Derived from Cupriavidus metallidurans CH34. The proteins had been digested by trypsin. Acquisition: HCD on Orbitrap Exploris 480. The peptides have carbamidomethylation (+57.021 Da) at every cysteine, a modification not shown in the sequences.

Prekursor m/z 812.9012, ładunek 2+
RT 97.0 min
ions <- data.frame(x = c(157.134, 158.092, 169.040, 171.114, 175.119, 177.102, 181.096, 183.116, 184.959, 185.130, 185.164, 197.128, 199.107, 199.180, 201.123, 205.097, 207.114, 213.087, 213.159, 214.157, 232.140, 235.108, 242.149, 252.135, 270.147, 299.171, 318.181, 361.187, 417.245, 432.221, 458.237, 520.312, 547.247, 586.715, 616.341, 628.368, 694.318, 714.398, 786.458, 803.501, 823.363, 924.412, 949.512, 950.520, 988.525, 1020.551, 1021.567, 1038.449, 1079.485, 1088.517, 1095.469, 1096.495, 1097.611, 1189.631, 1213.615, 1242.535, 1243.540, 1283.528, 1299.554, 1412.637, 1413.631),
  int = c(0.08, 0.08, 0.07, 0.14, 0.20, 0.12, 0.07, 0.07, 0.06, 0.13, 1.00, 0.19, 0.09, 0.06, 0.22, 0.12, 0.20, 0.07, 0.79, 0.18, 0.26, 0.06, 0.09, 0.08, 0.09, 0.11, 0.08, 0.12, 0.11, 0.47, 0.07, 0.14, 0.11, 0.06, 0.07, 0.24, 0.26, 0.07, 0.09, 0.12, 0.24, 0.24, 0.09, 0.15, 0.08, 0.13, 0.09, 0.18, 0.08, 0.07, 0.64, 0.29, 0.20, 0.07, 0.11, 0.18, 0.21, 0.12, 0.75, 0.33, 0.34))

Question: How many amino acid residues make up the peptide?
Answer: Length: 15 residues.

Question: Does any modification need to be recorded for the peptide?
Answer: Nope.

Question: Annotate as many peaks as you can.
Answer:
- 175.119: y1
- 232.140: y2
- 361.187: y3
- 432.221: y4
- 547.247: y5
- 694.318: y6
- 823.363: y7
- 924.412: y8
- 1038.449: y9
- 1095.469: y10
- 1242.535: y11
- 1299.554: y12
- 1412.637: y13
- 213.159: b2
- 158.092: y1-NH3
- 185.164: a2
- 171.114: internal-IG
- 177.102: internal-GF-CO
- 205.097: internal-GF
- 318.181: internal-IGF
- 1243.540: y11 isotope
- 1413.631: y13 isotope

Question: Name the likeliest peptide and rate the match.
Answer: VIIGFGNTEFDAEGR [99%]

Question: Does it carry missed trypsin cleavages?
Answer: Zero.